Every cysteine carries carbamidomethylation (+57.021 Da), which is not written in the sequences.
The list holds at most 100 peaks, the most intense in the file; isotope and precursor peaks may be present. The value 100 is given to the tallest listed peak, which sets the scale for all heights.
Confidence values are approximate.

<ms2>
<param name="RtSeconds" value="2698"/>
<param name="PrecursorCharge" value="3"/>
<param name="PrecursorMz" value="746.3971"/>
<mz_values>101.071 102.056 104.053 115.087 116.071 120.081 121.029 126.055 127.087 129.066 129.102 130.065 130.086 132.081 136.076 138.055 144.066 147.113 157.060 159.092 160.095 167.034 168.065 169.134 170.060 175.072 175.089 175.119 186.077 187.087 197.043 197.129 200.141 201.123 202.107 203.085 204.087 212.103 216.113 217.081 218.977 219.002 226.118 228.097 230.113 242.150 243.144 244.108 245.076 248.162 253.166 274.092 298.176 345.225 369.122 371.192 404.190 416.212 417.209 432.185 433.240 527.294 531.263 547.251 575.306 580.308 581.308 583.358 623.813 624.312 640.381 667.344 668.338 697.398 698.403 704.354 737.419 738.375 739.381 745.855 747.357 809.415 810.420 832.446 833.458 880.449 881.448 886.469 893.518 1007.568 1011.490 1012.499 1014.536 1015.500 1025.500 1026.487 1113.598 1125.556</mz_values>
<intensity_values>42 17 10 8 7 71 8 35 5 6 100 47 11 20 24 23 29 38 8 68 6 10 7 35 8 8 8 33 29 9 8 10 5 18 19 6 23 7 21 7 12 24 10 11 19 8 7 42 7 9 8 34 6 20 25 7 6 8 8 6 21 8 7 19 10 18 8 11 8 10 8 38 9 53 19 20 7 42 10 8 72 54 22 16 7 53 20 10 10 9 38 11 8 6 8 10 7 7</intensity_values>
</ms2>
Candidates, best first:
#1 SSAWVNKIQVLMAAASFGQTK (prob. 0.99)
Molecular formula: C100H161N27O29S | Theoretical neutral mass: 2236.1674 Da | Matched intensity: 44% | Bond coverage: 15 of 20 | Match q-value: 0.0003 | Source protein: Platelet-activating factor acetylhydrolase (PLA2G7, Q13093) | Position in protein: 35-55 | Precursor neutral mass: 2236.169 Da | Residues whose order the peaks leave open: A3-W4, N6-I8, G18-Q19
Peak labels: y1 = 147.113 | y2 = 248.162 | y4 = 433.240 | y5 = 580.308 | y6 = 667.344 | y7 = 738.375 | y8 = 809.415 | y9 = 880.449 | y10 = 1011.490 | b2 = 175.072 | b4 = 432.185 | b5 = 531.263 | b8 = 886.469 | b9 = 1014.536 | b10 = 1113.598 | y1-H2O = 129.102 | y1-NH3 = 130.086 | y2-NH3 2+ = 116.071 | y4-NH3 = 416.212 | b2-H2O = 157.060 | b3-H2O = 228.097 | a4 = 404.190 | internal AAS-H2O = 212.103 | internal AAS = 230.113 | imm. Q = 101.071 | imm. M = 104.053 | imm. F = 120.081 | imm. W = 159.092 | imm. W 13C = 160.095 | y5 13C = 581.308 | y7 13C = 739.381 | y8 13C = 810.420 | y9 13C = 881.448 | y10 13C = 1012.499

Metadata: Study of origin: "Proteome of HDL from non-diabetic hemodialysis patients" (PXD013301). The sample is from Homo sapiens. Sample details: material: HDL from plasma; clinical group: hemodialysis, non-diabetic. Proteins were cut into peptides with trypsin. The mass spectrometer used for acquisition was Q Exactive.